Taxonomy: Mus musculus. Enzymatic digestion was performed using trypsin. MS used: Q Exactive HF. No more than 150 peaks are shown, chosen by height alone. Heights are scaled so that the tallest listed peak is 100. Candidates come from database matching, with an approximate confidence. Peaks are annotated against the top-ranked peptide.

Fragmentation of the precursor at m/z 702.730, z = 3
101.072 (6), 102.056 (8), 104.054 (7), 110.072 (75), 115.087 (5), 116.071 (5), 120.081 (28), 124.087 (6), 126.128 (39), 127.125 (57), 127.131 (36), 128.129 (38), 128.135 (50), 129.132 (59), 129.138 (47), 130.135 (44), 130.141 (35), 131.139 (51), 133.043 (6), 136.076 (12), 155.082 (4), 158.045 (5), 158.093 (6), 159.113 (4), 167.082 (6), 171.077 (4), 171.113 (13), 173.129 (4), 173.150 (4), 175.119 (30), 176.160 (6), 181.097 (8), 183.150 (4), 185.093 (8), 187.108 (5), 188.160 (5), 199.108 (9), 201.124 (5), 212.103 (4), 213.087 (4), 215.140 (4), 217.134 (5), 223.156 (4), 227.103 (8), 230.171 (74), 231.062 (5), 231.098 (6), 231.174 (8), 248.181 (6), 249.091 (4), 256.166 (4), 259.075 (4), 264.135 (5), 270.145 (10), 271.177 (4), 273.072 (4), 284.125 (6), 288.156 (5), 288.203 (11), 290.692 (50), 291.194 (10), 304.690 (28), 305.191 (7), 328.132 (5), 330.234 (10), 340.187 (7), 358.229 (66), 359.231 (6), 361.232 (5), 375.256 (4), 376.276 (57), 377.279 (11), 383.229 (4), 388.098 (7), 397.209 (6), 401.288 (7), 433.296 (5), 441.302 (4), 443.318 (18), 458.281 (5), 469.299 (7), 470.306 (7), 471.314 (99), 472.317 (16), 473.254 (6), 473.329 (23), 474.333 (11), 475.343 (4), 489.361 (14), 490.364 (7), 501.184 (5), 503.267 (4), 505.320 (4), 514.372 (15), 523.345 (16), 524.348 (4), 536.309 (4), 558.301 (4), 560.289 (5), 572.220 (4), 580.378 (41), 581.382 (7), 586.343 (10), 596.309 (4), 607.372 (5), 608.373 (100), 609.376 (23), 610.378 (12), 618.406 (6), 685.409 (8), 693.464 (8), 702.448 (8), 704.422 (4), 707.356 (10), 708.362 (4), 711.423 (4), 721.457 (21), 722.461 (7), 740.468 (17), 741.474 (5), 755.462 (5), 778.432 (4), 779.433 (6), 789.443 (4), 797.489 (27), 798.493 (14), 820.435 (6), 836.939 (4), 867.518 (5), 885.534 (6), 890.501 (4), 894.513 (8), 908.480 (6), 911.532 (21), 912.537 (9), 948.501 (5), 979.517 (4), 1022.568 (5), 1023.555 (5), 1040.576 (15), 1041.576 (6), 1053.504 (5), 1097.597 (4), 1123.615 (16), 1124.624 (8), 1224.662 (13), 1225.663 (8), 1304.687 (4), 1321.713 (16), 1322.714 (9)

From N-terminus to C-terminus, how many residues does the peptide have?
A total of 16 residues.

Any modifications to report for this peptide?
Yes. Present: a TMT 6/10/11-plex tag on the N-terminus and oxidation on M7.

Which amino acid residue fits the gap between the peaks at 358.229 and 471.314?
The gap is 113.085, which matches leucine or isoleucine (L/I), residue mass 113.084.

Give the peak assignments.
175.119 = y1, 288.203 = y2, 401.288 = y3, 514.372 = y4, 740.468 = y6, 797.489 = y7, 911.532 = y8, 1040.576 = y9, 358.229 = b1, 471.314 = b2, 608.373 = b3, 304.690 = b3 2+, 721.457 = b4, 361.232 = b4 2+, 158.093 = y1-NH3, 271.177 = y2-NH3, 894.513 = y8-NH3, 1022.568 = y9-H2O, 1023.555 = y9-NH3, 1123.615 = y10-CH4SO, 1224.662 = y11-CH4SO, 1321.713 = y12-CH4SO, 330.234 = a1, 443.318 = a2, 580.378 = a3, 693.464 = a4, 155.082 = int. GP, 171.113 = int. PT-CO, 181.097 = int. PT-H2O, 199.108 = int. PT, 227.103 = int. PE, 249.091 = int. TM[+15.9949], 284.125 = int. GPE, 340.187 = int. PEL, 397.209 = int. GPEL, 101.072 = imm Q, 102.056 = imm E, 104.054 = imm M, 110.072 = imm H, 230.171 = cleaved tag, 126.128 = tag reporter, 127.125 = tag reporter, 127.131 = tag reporter, 128.129 = tag reporter, 128.135 = tag reporter, 129.132 = tag reporter, 129.138 = tag reporter, 130.135 = tag reporter, 130.141 = tag reporter, 131.139 = tag reporter, 231.174 = cleaved tag isotope, 305.191 = b3 2+ isotope, 359.231 = b1 isotope, 472.317 = b2 isotope, 581.382 = a3 isotope, 609.376 = b3 isotope, 610.378 = b3 2nd isotope, 722.461 = b4 isotope, 741.474 = y6 isotope, 912.537 = y8 isotope, 1041.576 = y9 isotope, 1124.624 = y10-CH4SO isotope, 1225.663 = y11-CH4SO isotope, 1322.714 = y12-CH4SO isotope

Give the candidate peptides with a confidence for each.
- [+229.1629]-QLHIPTM[+15.9949]ENGPELILR, almost certain, 99%
Likely co-fragmented peptide: [+229.1629]-VEQVLSLEPQHELK[+229.1629], charge 3, m/z 703.08; its peaks: 376.276 = y1, 458.281 = b2, 489.361 = y2, 586.343 = b3, 618.406 = y3, 685.409 = b4, 755.462 = y4, 798.493 = b5